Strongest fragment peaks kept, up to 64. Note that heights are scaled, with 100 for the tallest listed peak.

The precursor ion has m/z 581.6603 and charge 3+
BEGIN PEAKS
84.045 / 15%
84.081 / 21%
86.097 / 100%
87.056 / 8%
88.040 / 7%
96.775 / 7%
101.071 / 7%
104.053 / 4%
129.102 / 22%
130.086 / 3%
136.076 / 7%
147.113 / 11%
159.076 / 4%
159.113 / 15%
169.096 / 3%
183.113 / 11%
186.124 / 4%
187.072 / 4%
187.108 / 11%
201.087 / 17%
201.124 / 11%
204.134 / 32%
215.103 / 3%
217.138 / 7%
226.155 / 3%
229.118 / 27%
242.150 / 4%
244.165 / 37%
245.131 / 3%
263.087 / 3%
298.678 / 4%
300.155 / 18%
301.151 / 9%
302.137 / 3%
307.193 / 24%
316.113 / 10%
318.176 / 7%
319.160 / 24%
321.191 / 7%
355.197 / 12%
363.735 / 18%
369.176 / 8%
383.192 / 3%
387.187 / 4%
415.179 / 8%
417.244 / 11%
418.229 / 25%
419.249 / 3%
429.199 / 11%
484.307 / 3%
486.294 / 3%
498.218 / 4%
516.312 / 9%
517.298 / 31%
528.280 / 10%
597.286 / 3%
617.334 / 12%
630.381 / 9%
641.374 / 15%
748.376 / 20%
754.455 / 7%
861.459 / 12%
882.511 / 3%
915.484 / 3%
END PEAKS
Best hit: KRNEILQLMMIEPK
Chance of being right: 99%
Mods: none
Molecular formula: C76H135N21O21S2
Calculated monoisotopic mass: 1741.9583 Da
Precursor error: +0.5 ppm
Intensity explained: 44%
Protein match: Vegetative protein 296 (sufC, P80866)
Protein's organism: Bacillus subtilis
Observed mass: 1741.959 Da
Residues whose order the peaks leave open: K1-I5
Peak labels:
| m/z | ion |
|---|---|
| 84.045 | immonium E-H2O |
| 84.081 | immonium K-NH3 |
| 86.097 | immonium L/I |
| 87.056 | immonium N |
| 101.071 | immonium Q |
| 104.053 | immonium M |
| 129.102 | y1-H2O |
| 130.086 | y1-NH3 |
| 147.113 | y1 |
| 187.108 | y3++ |
| 226.155 | y2-H2O |
| 244.165 | y2 |
| 321.191 | b5++ |
| 355.197 | y3-H2O |
| 486.294 | y4 |
| 617.334 | y5 |
| 641.374 | b5 |
| 748.376 | y6 |
| 754.455 | b6 |
| 861.459 | y7 |
| 882.511 | b7 |

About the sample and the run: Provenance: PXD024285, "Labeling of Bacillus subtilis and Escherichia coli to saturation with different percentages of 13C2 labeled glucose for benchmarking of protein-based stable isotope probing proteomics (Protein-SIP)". Species listed for the study: Escherichia coli and Bacillus subtilis subsp. subtilis 6051-HGW. The sample: strain: ATCC 6051; material: cells; medium: Bacillus minimal medium with glucose; treatment: glucose-2-13C labeling; dose: 0% 13C2 glucose (natural abundance). The sample was digested using trypsin. Measured on Q Exactive Plus (HCD).